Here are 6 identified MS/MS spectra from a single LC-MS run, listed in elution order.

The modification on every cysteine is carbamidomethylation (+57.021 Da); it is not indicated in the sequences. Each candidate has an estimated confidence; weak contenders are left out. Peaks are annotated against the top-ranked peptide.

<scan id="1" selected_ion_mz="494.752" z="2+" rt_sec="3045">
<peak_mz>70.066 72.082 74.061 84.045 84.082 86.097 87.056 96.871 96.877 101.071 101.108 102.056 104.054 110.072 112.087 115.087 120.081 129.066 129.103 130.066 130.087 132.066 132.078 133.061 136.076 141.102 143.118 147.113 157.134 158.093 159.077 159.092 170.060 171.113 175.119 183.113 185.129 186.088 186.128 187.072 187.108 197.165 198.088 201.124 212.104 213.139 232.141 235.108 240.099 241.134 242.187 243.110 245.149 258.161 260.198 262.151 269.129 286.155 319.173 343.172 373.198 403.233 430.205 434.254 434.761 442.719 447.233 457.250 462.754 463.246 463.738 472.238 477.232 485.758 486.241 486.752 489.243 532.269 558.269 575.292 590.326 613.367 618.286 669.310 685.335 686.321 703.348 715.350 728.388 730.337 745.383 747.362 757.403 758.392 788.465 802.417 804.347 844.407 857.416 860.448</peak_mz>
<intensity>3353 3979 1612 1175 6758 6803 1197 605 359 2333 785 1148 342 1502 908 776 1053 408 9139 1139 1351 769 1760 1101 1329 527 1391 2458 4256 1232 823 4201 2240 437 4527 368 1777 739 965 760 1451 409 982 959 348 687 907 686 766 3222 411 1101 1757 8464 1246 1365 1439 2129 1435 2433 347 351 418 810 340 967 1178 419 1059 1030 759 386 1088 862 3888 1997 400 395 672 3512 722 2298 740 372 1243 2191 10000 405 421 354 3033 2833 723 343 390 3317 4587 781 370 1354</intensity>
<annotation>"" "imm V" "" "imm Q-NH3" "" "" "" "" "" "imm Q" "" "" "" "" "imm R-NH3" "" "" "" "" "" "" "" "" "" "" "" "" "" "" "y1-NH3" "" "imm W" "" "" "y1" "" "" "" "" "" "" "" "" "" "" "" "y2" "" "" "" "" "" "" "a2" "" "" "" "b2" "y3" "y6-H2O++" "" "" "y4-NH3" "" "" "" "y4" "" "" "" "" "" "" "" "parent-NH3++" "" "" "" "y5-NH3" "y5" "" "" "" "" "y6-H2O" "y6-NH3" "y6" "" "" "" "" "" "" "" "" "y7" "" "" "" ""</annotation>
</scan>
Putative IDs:
1. WVQQQSGR, 0.99
Bond coverage: 7 of 7

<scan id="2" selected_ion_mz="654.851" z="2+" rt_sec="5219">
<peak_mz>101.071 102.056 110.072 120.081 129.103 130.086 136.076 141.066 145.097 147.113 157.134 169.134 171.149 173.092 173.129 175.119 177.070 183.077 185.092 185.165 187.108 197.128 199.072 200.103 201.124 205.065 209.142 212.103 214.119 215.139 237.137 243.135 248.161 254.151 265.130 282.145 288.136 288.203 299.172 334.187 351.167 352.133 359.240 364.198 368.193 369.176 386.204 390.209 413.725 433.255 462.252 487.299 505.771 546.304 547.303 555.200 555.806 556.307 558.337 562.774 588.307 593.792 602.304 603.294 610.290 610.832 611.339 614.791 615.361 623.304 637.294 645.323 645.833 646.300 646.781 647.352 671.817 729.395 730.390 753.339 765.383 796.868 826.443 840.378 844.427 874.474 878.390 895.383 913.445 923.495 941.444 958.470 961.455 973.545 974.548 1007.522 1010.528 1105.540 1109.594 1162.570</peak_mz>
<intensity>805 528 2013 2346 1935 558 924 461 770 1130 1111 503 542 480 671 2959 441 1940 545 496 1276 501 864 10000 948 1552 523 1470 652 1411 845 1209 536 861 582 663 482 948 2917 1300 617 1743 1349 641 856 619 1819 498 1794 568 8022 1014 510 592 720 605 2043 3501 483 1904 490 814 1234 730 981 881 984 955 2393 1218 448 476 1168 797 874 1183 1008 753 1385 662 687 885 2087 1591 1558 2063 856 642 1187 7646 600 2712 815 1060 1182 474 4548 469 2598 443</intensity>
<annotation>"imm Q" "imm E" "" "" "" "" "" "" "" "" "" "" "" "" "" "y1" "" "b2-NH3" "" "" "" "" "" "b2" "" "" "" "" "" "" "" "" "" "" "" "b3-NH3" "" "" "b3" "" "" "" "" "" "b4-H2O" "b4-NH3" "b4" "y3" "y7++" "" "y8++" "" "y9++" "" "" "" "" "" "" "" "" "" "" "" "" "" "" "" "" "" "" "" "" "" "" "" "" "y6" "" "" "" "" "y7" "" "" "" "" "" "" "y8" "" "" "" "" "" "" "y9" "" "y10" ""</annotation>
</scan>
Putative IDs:
1. AQVSPPPLESQR, 0.99
Bond coverage: 7 of 11

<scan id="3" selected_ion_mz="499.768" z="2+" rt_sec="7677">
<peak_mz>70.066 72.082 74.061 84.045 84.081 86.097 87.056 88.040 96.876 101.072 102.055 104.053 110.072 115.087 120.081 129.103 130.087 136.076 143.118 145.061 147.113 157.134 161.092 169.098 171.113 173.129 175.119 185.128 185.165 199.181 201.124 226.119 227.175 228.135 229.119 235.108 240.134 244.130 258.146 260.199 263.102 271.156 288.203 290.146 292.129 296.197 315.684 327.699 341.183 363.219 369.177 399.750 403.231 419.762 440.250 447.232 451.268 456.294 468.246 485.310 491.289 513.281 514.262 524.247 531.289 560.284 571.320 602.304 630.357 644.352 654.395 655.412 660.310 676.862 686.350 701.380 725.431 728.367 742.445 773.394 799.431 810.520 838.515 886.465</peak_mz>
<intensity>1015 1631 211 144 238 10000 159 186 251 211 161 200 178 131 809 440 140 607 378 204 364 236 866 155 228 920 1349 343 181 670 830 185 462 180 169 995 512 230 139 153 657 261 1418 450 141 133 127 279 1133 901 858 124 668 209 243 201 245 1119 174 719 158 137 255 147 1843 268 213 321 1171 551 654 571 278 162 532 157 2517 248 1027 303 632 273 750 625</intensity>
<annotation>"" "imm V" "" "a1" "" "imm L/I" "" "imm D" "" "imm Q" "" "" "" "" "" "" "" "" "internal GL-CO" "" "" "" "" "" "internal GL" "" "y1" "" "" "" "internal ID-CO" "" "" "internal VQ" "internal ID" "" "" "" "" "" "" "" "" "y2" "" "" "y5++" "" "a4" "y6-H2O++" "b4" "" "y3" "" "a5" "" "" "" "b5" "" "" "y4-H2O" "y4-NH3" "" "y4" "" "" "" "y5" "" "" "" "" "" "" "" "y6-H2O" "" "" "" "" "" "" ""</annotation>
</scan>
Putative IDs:
1. (-17.03)-QSGLVQIDR, 0.98
Bond coverage: 5 of 8
Likely interfering peptide: GSLSGLPQLK, charge 2, m/z 500.29; its peaks: 145.061 b2 | 147.113 y1 | 258.146 b3 | 260.199 y2 | 485.310 y4 | 655.412 y6 | 742.445 y7

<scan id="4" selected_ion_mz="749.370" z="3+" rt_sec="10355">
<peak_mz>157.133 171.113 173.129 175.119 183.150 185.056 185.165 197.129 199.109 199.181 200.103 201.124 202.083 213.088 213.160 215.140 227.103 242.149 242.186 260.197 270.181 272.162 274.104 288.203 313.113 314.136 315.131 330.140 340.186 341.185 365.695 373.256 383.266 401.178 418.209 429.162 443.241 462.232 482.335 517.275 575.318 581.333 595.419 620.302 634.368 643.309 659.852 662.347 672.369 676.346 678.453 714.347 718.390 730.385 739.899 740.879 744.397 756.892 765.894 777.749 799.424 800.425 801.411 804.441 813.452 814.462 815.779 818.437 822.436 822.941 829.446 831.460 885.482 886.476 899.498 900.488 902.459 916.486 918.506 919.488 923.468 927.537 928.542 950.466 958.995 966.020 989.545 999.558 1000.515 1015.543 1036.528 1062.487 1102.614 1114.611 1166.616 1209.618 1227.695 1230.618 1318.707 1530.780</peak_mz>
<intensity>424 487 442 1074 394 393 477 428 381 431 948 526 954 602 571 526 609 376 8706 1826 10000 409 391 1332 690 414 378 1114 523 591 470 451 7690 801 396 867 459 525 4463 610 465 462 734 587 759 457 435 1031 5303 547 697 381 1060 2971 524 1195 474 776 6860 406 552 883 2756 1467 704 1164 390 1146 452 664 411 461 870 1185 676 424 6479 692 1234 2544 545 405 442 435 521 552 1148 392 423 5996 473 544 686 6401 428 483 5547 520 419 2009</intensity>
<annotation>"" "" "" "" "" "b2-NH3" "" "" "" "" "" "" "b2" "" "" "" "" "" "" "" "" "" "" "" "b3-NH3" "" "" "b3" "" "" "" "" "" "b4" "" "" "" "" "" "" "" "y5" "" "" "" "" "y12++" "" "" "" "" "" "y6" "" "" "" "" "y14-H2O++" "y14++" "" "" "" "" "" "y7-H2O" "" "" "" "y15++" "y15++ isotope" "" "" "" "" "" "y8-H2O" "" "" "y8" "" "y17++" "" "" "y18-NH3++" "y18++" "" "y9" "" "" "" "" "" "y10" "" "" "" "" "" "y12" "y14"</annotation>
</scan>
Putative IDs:
1. SNQADSIPDTDLASIHSSLFK, 0.95
Bond coverage: 11 of 20

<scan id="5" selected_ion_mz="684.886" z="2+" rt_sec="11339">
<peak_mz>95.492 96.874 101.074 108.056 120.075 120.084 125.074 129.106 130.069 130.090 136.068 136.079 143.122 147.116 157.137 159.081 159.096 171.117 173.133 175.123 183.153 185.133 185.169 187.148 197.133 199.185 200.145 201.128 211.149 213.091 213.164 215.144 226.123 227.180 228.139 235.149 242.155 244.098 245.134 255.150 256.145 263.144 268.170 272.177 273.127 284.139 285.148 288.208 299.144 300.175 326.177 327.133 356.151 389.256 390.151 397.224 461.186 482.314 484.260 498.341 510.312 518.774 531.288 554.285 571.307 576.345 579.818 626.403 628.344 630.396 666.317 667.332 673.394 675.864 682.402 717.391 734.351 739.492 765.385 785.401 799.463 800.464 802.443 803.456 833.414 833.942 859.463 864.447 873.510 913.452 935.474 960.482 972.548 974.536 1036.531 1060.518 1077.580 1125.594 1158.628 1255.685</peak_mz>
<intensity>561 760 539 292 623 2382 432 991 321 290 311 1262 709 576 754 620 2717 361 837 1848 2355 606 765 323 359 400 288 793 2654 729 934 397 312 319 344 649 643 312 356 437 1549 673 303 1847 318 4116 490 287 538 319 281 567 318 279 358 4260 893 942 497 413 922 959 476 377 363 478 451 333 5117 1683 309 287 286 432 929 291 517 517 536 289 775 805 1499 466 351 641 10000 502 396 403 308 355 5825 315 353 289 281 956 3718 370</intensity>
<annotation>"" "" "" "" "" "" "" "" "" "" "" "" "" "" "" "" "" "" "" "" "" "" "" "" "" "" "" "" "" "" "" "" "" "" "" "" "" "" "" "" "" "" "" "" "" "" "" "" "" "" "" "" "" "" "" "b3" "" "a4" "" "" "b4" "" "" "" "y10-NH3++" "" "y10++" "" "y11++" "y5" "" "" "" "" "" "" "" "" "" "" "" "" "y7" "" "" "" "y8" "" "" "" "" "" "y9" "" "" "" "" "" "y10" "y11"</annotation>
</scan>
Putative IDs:
1. LPWIGGDLQTLR, 0.99
Bond coverage: 6 of 11

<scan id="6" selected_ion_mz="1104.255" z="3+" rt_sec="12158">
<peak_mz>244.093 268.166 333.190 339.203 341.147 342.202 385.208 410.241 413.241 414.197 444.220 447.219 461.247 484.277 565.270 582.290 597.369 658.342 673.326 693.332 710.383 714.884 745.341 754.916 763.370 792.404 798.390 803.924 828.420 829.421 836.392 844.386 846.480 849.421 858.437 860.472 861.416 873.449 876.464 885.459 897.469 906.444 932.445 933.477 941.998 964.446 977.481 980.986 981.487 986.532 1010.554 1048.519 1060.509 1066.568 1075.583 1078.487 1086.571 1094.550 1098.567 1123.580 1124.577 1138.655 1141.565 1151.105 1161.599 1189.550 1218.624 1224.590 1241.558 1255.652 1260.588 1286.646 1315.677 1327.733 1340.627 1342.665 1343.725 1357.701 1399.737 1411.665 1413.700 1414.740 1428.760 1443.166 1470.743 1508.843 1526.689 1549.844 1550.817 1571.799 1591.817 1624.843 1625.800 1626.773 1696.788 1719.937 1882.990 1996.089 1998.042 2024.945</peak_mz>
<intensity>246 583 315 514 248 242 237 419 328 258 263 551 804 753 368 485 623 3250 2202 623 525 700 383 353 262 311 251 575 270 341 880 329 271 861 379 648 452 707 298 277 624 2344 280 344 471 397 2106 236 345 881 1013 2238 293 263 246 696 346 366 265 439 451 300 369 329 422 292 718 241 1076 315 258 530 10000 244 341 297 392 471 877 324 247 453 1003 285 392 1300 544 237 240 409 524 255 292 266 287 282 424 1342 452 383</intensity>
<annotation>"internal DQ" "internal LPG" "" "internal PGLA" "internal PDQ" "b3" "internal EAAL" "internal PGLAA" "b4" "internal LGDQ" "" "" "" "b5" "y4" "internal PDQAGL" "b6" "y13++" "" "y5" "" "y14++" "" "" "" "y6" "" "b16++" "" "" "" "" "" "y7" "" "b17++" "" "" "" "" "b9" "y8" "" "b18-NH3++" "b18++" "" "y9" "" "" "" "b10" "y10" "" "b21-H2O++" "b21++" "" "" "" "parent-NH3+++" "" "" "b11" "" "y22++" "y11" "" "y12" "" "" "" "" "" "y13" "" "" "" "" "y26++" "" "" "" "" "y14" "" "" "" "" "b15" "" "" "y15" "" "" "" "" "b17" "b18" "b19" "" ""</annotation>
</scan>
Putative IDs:
1. LVEAALGDQIKPDQAGLYLPGLAAGGVQFQDR, 0.99
Bond coverage: 21 of 31

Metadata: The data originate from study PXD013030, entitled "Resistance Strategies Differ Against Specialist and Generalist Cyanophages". Conditions of this sample: organism: Synechococcus; treatment: cyanophage infection. The digestion used trypsin. Measured on Q Exactive (HCD).